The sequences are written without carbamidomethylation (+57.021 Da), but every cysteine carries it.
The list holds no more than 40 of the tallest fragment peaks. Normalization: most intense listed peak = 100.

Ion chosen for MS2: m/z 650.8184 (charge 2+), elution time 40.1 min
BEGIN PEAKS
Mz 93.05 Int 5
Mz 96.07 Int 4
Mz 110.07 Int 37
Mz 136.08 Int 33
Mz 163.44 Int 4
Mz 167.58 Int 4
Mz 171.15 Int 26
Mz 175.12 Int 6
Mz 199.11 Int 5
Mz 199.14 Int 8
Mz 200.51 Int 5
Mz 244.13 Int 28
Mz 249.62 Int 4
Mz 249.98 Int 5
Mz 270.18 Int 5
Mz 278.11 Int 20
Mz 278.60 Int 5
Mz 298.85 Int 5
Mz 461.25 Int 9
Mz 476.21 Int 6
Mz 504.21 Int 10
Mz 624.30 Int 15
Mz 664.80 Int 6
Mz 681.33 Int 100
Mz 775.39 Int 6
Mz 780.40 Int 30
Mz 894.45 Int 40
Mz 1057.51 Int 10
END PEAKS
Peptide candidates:
#1 SGVYNVGYSQAR (99%)
Mods: none | Theoretical neutral mass: 1299.6208 Da | Cleavages seen: 6 of 11 | Precursor neutral mass: 1299.622 Da
Annotation:
175.12,y1
461.25,y4
681.33,y6
780.40,y7
894.45,y8
1057.51,y9
244.13,b3
504.21,b5-NH3
278.11,int YN
136.08,imm. Y

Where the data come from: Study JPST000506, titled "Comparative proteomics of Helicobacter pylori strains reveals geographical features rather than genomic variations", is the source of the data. Conditions of this sample: organism: Helicobacter pylori. Peptides were produced with trypsin as the protease.